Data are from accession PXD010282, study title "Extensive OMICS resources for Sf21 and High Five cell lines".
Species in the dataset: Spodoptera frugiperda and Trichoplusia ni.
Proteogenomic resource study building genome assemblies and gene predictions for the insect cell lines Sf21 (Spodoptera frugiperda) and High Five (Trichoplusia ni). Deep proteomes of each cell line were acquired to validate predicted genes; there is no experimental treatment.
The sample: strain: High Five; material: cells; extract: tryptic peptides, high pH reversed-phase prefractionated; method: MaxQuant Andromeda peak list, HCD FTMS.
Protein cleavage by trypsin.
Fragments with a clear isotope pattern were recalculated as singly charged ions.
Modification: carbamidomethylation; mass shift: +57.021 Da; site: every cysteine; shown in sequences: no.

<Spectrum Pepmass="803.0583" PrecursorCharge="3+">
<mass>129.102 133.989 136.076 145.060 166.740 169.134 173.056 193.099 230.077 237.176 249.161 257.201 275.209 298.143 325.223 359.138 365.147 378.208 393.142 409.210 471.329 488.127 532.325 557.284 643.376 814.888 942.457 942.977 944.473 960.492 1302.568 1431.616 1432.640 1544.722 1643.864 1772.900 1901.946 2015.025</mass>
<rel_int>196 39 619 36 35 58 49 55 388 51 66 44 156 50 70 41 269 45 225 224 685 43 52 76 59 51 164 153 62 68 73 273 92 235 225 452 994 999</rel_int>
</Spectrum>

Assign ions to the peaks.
{"y2 +KK": 275.209, "y4 +PV": 471.329, "y6 +GD": 643.376, "y8 +MW": 960.492, "y14": 1643.864, "y15 +E": 1772.900, "y16 +E": 1901.946, "y17 +L": 2015.025, "b2 +DG": 173.056, "b3 +G": 230.077, "b4 +Y": 393.142, "y1-H2O": 129.102, "y16-H2O^2": 942.457, "y16-NH3^2": 942.977, "a2": 145.060, "a4": 365.147, "internal-PVK": 325.223, "internal-WGD": 359.138, "imm Y": 136.076}

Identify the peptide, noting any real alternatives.
DGGYLEEDEGRLIMWGDPVKK
Estimated probability: 0.99

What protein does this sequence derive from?
Probable arginine--tRNA ligase, cytoplasmic (LOC113497820, A0A7E5VYG1, Trichoplusia ni), residues 373 to 393.

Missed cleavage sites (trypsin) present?
Missed sites: 2, after R11 and K20.